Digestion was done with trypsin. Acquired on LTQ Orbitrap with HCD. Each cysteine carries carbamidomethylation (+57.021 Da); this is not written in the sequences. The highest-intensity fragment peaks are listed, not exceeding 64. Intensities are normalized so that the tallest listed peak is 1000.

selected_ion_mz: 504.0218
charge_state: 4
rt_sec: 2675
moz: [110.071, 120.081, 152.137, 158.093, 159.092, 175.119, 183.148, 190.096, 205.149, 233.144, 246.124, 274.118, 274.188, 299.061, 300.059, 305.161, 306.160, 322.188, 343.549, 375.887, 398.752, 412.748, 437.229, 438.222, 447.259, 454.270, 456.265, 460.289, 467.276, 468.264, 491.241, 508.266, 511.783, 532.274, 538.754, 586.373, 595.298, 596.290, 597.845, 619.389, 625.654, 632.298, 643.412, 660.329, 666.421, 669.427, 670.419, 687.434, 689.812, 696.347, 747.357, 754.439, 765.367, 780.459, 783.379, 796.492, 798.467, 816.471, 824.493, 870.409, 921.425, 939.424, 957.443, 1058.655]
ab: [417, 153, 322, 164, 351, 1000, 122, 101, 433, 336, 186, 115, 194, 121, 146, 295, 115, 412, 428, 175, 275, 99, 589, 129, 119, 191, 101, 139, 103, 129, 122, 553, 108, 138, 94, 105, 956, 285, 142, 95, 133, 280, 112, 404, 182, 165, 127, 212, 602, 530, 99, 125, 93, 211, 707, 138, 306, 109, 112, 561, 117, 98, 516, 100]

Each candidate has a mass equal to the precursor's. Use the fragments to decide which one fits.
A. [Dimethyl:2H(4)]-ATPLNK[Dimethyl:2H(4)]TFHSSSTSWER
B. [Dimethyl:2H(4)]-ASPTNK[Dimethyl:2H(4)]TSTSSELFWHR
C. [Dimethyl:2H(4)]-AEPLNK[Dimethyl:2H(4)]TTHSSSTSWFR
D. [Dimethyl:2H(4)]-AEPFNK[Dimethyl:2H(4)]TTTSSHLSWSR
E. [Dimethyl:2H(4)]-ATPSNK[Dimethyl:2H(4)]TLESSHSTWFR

C ([Dimethyl:2H(4)]-AEPLNK[Dimethyl:2H(4)]TTHSSSTSWFR). The number of matched b and y ions is 4 for A, 1 for B, 10 for C, 2 for D and 6 for E.

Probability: 0.90
Peak identities: 110.071 imm H, 120.081 imm F, 158.093 y1-NH3, 159.092 imm W, 175.119 y1, 205.149 a2, 233.144 b2, 246.124 y3-NH3^2, 274.118 SW internal, 305.161 y2-NH3, 322.188 y2, 460.289 b8^2, 491.241 y3-NH3, 508.266 y3, 538.754 y9-H2O^2, 595.298 y4, 687.434 PLNK[Dimethyl:2H(4)]TT internal, 696.347 y5, 765.367 y6-H2O, 783.379 y6, 870.409 y7, 939.424 y8-H2O, 957.443 y8